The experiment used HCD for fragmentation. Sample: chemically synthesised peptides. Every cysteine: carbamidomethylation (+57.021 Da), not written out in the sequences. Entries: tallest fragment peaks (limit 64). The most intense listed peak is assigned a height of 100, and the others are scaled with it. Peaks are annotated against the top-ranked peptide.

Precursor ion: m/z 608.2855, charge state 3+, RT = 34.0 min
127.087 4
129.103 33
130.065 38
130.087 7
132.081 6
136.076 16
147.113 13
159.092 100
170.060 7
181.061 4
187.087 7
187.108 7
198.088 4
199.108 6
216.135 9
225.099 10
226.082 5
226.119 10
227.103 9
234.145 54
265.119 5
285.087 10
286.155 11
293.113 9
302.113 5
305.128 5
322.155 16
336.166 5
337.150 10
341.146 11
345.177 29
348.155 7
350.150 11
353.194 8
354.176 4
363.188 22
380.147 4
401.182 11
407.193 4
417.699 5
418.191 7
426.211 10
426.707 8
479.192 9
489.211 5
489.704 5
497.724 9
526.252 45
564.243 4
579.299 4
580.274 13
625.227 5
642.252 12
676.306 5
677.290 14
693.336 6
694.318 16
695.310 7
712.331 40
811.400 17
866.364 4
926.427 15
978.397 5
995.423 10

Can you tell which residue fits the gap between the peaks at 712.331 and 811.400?
The residue mass of valine (V) is 99.068, which matches the gap of 99.069.

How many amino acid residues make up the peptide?
The peptide is 14 residues long.

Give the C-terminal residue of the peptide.
Lysine (K)

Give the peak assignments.
147.113 is y1 +K | 234.145 is y2 +S | 363.188 is y3 +E | 526.252 is y4 +Y | 712.331 is y5 +W | 811.400 is y6 +V | 926.427 is y7 +D | 129.103 is y1-H2O | 130.087 is y1-NH3 | 216.135 is y2-H2O | 345.177 is y3-H2O | 695.310 is y5-NH3 | 348.155 is y5-NH3^2+ | 225.099 is b2-H2O | 226.082 is b2-NH3 | 353.194 is b3-H2O | 354.176 is b3-NH3 | 226.119 is b4-NH3^2+ | 580.274 is b5-NH3 | 693.336 is b6-H2O | 694.318 is b6-NH3 | 995.423 is b8-NH3 | 497.724 is b8-H2O^2+ | 199.108 is int PE-CO | 227.103 is int PE | 265.119 is int YE-CO | 286.155 is int VW | 293.113 is int YE | 302.113 is int WD | 322.155 is int WY-CO | 341.146 is int PEN | 350.150 is int WY | 380.147 is int YES | 401.182 is int WDV | 479.192 is int WYE | 564.243 is int DVWY | 642.252 is int PENWD | 136.076 is imm(Y) | 159.092 is imm(W)

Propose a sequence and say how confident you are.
{"QNKPENWDVWYESK": "99%"}

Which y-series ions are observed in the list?
y1, y2, y3, y4, y5, y6 and y7.